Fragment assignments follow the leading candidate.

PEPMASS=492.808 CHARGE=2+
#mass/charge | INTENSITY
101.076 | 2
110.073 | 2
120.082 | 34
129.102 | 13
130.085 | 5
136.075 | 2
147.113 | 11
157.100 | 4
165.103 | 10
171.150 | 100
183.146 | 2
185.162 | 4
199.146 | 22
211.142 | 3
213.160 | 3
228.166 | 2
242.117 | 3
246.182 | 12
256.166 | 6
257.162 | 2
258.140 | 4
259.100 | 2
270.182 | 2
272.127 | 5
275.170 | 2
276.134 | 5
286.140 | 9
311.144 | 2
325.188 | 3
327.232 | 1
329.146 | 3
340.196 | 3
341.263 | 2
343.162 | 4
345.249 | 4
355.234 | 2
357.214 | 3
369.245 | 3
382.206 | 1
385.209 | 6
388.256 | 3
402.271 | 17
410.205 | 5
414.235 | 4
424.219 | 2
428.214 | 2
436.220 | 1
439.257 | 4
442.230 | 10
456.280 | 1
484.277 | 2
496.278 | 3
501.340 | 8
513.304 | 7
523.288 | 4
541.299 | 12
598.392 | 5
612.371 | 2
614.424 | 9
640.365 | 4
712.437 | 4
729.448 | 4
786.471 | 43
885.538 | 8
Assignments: 129.102 is y1-H2O, 130.085 is y1-NH3, 147.113 is y1, 171.150 is a2, 199.146 is b2, 213.160 is int. LV, 246.182 is y2, 256.166 is b3, 270.182 is int. LVG, 272.127 is int. VGD, 286.140 is int. GDL, 345.249 is y3, 355.234 is int. VGVV, 385.209 is int. VGDL, 402.271 is y4, 456.280 is a5, 484.277 is b5, 501.340 is y5, 612.371 is a7, 614.424 is y6, 640.365 is b7, 729.448 is y7, 786.471 is y8, 885.538 is y9
Possible identities:
- VVGDLVGVVK	almost certain
Modifications: none; Calculated monoisotopic mass: 983.6015 Da; Matched intensity: 63%; Bonds covered: 9 of 9; Source protein: Adenylosuccinate synthetase, chloroplastic (PURA, A0ABQ7WG94); Species: Solanum tuberosum; Stretches of unproven order: none

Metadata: organism=Solanum tuberosum. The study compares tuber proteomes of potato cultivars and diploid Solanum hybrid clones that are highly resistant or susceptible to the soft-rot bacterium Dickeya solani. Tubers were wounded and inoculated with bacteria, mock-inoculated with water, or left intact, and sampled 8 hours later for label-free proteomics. The sample: material: tuber tissue. Proteolysis: trypsin. Spectra were acquired on Q Exactive.